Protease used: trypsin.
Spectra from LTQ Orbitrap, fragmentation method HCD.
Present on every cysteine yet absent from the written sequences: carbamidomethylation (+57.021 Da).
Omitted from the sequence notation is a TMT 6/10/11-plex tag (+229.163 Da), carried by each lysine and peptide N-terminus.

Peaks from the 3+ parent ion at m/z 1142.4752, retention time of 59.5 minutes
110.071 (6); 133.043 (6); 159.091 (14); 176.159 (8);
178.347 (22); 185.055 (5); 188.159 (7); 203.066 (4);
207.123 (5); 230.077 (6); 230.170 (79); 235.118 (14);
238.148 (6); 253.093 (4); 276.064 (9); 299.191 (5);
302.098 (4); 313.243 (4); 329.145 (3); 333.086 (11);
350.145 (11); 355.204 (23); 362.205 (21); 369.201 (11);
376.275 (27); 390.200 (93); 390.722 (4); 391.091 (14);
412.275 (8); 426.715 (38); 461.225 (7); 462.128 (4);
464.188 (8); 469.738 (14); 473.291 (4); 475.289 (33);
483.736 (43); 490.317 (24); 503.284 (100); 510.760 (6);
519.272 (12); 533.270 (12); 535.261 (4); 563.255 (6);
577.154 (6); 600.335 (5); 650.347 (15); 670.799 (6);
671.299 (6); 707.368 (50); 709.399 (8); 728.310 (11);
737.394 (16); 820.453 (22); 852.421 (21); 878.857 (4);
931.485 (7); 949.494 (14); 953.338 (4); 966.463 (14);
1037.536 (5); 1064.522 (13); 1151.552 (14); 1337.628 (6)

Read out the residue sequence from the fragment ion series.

Precursor (3+) at m/z 1142.4752: neutral mass 3424.404 Da.

y-ion series, C-terminus onward, starting at 19.018 (water plus a proton):
y1 376.275: +357.257 = K(+229.16)
y2 490.317: +114.042 = N
y3 650.347: +160.030 = C(+57.02)
y4 707.368: +57.021 = G
y5 820.453: +113.085 = L/I
y6 949.494: +129.041 = E
y7 1064.522: +115.028 = D
y8 1151.552: +87.030 = S
y9 1337.628: +186.076 = W
From the last y ion to the intact peptide (MH+): 2087.78 = a gap, not read here

The b-ion series, read from the N-terminus, with a start of 1.007 (one proton):
b1 390.200: +389.193 = C(+57.02) with the terminal +229.16
b2 503.284: +113.084 = L/I
b3 600.335: +97.051 = P
b4 737.394: +137.059 = H
b5 852.421: +115.027 = D
b6 966.463: +114.042 = N

Joining the ladders at b 966.463 and y 1337.628: 1122.33 = a gap, not read here

These singly charged ions give only part of the sequence: CLPHDN(1122.33 Da)WSDELGCNK. L = Leu or Ile.

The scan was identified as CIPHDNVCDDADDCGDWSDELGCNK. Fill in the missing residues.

The gap of 1122.33 is VC[Carbamidomethyl]DDADDC[Carbamidomethyl]GD, calculated 1122.323.
The peptide's calculated mass is 3424.411 Da.

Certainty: 99%
Fragment ions:
* 376.275 = y1
* 490.317 = y2
* 650.347 = y3
* 707.368 = y4
* 820.453 = y5
* 949.494 = y6
* 1064.522 = y7
* 1151.552 = y8
* 1337.628 = y9
* 390.200 = b1
* 503.284 = b2
* 600.335 = b3
* 737.394 = b4
* 369.201 = b4++
* 852.421 = b5
* 426.715 = b5++
* 966.463 = b6
* 483.736 = b6++
* 533.270 = b7++
* 670.799 = b9++
* 728.310 = b10++
* 878.857 = b13++
* 473.291 = y2-NH3
* 931.485 = y6-H2O
* 362.205 = a1
* 475.289 = a2
* 709.399 = a4
* 185.055 = int. SD-H2O
* 203.066 = int. SD
* 207.123 = int. PH-CO
* 230.077 = int. DN
* 235.118 = int. PH
* 253.093 = int. HD
* 276.064 = int. CD
* 302.098 = int. DDA
* 329.145 = int. DNV
* 333.086 = int. DCG
* 350.145 = int. PHD
* 391.091 = int. CDD
* 462.128 = int. CDDA
* 464.188 = int. PHDN
* 563.255 = int. PHDNV
* 110.071 = imm. H
* 133.043 = imm. C(cam)
* 159.091 = imm. W
* 230.170 = whole tag
* 671.299 = b9++ iso1